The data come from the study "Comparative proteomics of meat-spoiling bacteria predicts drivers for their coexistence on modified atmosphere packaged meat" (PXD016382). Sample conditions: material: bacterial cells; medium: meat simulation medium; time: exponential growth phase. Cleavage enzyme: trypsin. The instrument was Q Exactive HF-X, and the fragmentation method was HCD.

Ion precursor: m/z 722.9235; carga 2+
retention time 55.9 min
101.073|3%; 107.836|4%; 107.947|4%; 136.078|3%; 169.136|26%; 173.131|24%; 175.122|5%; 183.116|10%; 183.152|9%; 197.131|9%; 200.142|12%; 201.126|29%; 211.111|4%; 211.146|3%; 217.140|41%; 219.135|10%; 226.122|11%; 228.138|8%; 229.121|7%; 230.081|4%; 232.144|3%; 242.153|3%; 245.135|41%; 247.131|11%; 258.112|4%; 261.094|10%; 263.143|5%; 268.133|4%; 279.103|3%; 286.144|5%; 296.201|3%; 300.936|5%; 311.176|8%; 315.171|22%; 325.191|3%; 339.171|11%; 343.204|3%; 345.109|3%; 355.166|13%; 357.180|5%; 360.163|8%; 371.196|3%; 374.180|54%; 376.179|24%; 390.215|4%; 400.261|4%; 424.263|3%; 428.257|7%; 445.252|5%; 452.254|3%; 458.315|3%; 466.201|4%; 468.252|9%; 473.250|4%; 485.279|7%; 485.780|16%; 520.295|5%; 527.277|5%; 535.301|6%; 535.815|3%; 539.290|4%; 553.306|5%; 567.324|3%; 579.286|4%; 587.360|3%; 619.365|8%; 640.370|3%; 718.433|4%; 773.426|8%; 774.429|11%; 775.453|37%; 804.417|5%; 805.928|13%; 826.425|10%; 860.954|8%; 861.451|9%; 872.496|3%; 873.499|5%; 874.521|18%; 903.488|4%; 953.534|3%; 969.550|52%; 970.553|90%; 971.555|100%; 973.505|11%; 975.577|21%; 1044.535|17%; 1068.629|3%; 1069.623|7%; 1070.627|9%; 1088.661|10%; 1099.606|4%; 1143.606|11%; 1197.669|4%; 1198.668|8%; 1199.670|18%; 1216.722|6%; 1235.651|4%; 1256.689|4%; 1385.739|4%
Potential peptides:
#1 EVGALTVGVVTRPF (prob. 99%)
PTMs: none
Monoisotopic mass: 1443.8086 Da
Error: +16.5 ppm
Share of listed intensity explained: 17%
Backbone bonds with an ion: 10 of 13
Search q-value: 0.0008
Protein match: Cell division protein FtsZ (ftsZ, A0A1D2K4K9)
Protein's organism: Brochothrix thermosphacta
Precursor neutral mass: 1443.832 Da
Ions assigned: 201.13 is a2, 211.11 is b2-H2O, 229.12 is b2, 263.14 is y2, 268.13 is b3-H2O, 286.14 is b3, 339.17 is b4-H2O, 357.18 is b4, 452.25 is b5-H2O, 520.30 is y4, 553.31 is b6-H2O, 619.37 is y5, 718.43 is y6, 775.45 is y7, 874.52 is y8, 975.58 is y9, 1088.66 is y10, 1216.72 is y12